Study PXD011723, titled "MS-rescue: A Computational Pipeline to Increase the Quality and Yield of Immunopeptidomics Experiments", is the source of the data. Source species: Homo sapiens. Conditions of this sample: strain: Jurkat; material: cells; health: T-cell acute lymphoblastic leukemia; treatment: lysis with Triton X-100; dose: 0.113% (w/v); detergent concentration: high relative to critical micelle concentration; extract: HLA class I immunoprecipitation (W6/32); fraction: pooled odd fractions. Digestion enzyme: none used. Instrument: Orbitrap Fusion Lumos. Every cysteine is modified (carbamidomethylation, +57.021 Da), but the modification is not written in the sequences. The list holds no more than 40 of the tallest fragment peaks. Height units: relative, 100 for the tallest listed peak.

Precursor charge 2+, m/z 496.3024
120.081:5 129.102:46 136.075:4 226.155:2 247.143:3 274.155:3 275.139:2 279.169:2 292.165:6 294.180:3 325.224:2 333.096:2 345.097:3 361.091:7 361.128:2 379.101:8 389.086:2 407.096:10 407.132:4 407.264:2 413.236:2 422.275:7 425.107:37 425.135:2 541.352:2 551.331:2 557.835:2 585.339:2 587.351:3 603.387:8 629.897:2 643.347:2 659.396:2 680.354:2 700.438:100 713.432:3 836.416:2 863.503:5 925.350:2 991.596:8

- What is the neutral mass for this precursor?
  Computed: 990.590 Da. Method: (m/z − 1.00728) × 2.

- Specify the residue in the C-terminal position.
  L/I, that is, leucine or isoleucine.

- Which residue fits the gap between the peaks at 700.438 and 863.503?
  Gap: 163.065 | Match: tyrosine (Y) | Residue mass: 163.063

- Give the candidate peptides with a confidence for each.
  KYPPVKFL
Reliability: very strong

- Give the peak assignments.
  120.081  F immonium
136.075  Y immonium
274.155  b2-H2O
275.139  b2-NH3
279.169  y2
292.165  b2
294.180  PPV internal
325.224  PVK internal
407.264  y3
422.275  PPVK internal
585.339  b5
603.387  y5
700.438  y6
713.432  b6
863.503  y7
991.596  precursor

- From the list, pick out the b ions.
  b2, b5 and b6.

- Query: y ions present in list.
  y2, y3, y5, y6 and y7.